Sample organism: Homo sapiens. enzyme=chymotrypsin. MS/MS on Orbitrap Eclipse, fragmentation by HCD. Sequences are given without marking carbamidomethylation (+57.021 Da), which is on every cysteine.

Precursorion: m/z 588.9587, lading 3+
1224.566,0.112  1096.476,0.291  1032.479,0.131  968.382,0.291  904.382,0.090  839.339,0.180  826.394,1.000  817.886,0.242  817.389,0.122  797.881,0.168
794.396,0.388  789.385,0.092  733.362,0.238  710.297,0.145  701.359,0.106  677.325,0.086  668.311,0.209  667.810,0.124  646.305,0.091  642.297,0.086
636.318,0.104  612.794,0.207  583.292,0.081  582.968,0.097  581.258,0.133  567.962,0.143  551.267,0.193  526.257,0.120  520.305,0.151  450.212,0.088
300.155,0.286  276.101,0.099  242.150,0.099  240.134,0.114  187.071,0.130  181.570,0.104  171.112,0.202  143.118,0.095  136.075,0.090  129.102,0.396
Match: LGELQKKEEEMRQM(+15.99) (98%)
Modifications: oxidation on M14
Formula: C72H125N21O26S2
Calculated monoisotopic mass: 1763.8546 Da
Mass error: -0.2 ppm
Matched intensity: 75%
Bonds covered: 10 of 13
Observed mass: 1763.854 Da
Cleavage: one end was not made by the enzyme
Fragment assignments: 450.212: y3, 581.258: y4, 710.297: y5, 839.339: y6, 968.382: y7, 1096.476: y8, 1224.566: y9, 612.794: y9 2+, 733.362: y11 2+, 797.881: y12 2+, 826.394: y13 2+, 551.267: y13 3+, 171.112: b2, 300.155: b3, 276.101: y2-H2O, 904.382: y7-CH4SO, 1032.479: y8-CH4SO, 667.810: y10-H2O 2+, 668.311: y10-NH3 2+, 701.359: y11-CH4SO 2+, 794.396: y13-CH4SO 2+, 817.389: y13-H2O 2+, 817.886: y13-NH3 2+, 143.118: a2, 187.071: GE internal, 242.150: LQ internal